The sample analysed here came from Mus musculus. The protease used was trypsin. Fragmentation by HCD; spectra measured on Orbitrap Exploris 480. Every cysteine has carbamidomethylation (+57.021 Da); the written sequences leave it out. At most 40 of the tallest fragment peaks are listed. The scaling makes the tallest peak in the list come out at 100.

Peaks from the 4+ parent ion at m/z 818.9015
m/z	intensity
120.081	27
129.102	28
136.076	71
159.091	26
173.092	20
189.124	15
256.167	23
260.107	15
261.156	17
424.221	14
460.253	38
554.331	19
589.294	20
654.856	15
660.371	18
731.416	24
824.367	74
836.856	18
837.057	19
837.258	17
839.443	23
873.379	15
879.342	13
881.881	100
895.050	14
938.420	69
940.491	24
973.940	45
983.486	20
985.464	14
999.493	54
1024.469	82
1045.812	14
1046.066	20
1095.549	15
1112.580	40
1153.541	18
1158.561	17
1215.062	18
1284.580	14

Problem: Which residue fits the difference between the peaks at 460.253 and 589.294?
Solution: The step is 129.041; glutamate (E) has residue mass 129.043 and matches it.

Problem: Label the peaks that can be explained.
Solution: 261.156 y2, 460.253 y4, 589.294 y5, 839.443 y7, 940.491 y8, 1158.561 y10, 824.367 y15^2, 881.881 y16^2, 938.420 y17^2, 973.940 y18^2, 1024.469 y19^2, 256.167 b3, 554.331 b6, 999.493 b10, 1112.580 b11, 129.102 y1-H2O, 873.379 y16-NH3^2, 1215.062 y23-NH3^2, 424.221 b5-NH3, 1095.549 b11-NH3, 173.092 int TA

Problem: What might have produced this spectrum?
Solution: AAIANLCIGDLITAIDGEDTSSMTHLEAQNK (0.99)

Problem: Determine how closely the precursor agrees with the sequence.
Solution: theoretical_mz=818.8998; error=+2.1 ppm.

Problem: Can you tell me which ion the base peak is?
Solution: Ion y16^2 is the peak at m/z 881.881: the last 16 residues (DGEDTSSMTHLEAQNK), charge 2+.